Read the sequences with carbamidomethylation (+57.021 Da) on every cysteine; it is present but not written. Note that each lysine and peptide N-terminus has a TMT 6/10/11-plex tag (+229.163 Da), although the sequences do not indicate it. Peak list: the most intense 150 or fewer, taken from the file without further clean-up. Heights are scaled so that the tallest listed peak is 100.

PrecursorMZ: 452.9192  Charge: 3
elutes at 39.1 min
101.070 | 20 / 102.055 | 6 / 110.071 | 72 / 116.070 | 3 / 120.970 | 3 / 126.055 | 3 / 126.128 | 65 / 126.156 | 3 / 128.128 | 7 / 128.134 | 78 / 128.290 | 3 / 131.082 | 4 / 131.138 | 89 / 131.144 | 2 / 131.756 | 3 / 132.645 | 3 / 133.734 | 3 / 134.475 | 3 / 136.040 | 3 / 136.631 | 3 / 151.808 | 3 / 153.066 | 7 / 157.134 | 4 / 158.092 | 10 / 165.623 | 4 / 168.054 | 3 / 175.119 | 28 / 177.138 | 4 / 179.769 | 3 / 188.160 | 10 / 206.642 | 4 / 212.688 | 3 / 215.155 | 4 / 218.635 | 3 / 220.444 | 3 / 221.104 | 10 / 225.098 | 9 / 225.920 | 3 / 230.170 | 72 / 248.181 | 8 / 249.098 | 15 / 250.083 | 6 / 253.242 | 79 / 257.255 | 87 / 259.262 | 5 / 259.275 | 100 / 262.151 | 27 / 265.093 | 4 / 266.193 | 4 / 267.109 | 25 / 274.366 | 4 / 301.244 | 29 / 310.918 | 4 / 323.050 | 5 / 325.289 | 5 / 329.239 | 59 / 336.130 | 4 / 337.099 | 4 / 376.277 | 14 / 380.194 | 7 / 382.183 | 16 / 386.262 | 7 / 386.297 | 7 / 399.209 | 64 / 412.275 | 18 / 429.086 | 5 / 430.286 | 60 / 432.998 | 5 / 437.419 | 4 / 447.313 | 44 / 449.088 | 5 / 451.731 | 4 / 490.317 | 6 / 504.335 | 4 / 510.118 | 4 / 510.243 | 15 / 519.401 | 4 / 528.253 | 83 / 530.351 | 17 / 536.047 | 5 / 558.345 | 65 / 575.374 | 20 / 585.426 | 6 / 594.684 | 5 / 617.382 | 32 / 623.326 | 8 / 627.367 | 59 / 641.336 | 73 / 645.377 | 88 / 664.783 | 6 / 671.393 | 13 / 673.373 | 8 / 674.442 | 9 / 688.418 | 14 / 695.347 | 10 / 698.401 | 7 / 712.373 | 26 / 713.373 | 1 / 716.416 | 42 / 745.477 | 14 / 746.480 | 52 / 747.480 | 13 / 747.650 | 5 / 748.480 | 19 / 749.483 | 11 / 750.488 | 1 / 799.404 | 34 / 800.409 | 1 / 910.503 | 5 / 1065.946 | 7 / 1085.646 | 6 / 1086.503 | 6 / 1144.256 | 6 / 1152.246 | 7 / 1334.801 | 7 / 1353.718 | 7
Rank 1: VTQSAIEHSR
Conf.: 0.99
Molecular formula: C54[13C]4H98N17[15N]O19; Theoretical neutral mass: 1355.7360 Da; Intensity explained: 63%; Bond coverage: 9 of 9; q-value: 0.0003; Source protein: TRIM56 (MGAL_10B060186, A0A8B6C408); Location: 303-312; Taxon: Mytilus galloprovincialis; Measured neutral mass: 1355.736 Da; Order not shown by the fragments: none
Assignments: imm. Q = 101.070 | imm. E = 102.055 | imm. H = 110.071 | reporter ion = 126.128 | reporter ion = 128.128 | reporter ion = 128.134 | reporter ion = 131.138 | reporter ion = 131.144 | y1-NH3 = 158.092 | y1 = 175.119 | internal HS = 225.098 | intact tag = 230.170 | internal EH-H2O = 249.098 | y2 = 262.151 | internal EH = 267.109 | a1 = 301.244 | b1 = 329.239 | internal IEH = 380.194 | y3-NH3 = 382.183 | y3 = 399.209 | b2-H2O = 412.275 | b2 = 430.286 | y4-H2O = 510.243 | y4 = 528.253 | a3 = 530.351 | b3 = 558.345 | a4 = 617.382 | y5-H2O = 623.326 | b4-H2O = 627.367 | y5 = 641.336 | b4 = 645.377 | a5 = 688.418 | y6-NH3 = 695.347 | b5-H2O = 698.401 | y6 = 712.373 | y6 isotope = 713.373 | b5 = 716.416 | y7 = 799.404 | y7 isotope = 800.409

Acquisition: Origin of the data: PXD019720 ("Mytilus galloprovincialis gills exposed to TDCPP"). Organism: Mytilus galloprovincialis. Proteolysis: trypsin. Instrument | LTQ Orbitrap Elite.